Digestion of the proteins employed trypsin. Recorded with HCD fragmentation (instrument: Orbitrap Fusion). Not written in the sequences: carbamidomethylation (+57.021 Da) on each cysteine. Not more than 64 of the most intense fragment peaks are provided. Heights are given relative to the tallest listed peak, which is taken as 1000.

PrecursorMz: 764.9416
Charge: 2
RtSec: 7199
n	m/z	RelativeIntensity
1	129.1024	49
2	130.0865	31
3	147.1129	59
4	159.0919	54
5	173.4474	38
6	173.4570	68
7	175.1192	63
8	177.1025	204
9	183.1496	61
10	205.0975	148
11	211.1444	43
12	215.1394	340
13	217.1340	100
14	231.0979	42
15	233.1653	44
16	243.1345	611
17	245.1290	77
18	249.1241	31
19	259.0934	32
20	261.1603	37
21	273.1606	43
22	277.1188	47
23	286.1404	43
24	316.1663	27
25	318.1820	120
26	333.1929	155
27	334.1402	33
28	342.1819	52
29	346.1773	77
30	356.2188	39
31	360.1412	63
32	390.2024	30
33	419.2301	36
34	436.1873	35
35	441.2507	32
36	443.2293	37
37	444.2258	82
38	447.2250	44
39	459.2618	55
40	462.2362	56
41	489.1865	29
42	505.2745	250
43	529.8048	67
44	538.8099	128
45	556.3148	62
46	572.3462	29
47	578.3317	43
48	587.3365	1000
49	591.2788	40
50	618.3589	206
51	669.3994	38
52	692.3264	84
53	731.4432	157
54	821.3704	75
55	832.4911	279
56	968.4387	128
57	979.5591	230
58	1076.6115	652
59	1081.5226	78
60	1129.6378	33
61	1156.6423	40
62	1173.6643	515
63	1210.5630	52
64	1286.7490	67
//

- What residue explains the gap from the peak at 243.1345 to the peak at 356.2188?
  Spacing 113.0843 -> leucine or isoleucine (L/I), residue mass 113.0841.

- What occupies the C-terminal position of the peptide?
  It is arginine (R).

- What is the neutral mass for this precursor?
  1527.869 Da. Working: subtract the proton mass 1.00728 from the m/z, then multiply by 2.

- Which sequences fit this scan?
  {"IELPPFTLIGATTR": "almost certain"}

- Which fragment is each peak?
  y1 (175.12); internal-LP-CO (183.15); internal-LP (211.14); a2 (215.14); internal-PF-CO (217.13); b2 (243.13); internal-PF (245.13); internal-FT (249.12); internal-PPF (342.18); internal-PFT (346.18); b3 (356.22); internal-PPFT (443.23); internal-PFTL (459.26); y5 (505.27); y10-H2O 2+ (529.80); y10 2+ (538.81); internal-PPFTL (556.31); internal-PFTLI (572.35); y11-H2O 2+ (578.33); y11 2+ (587.34); y6 (618.36); internal-PPFTLI (669.40); y7 (731.44); y8 (832.49); y9 (979.56); y10 (1076.61); y11-NH3 (1156.64); y11 (1173.66); y12 (1286.75)
Further peaks fit a co-eluting peptide: GFIELFETEEWK, 2+, precursor 764.37. Ions: y1 (147.11); b2 (205.10); b3 (318.18); y2 (333.19); b4 (447.23); y3 (462.24); y4 (591.28); y5 (692.33); y6 (821.37); y7 (968.44); y8 (1081.52); y9 (1210.56)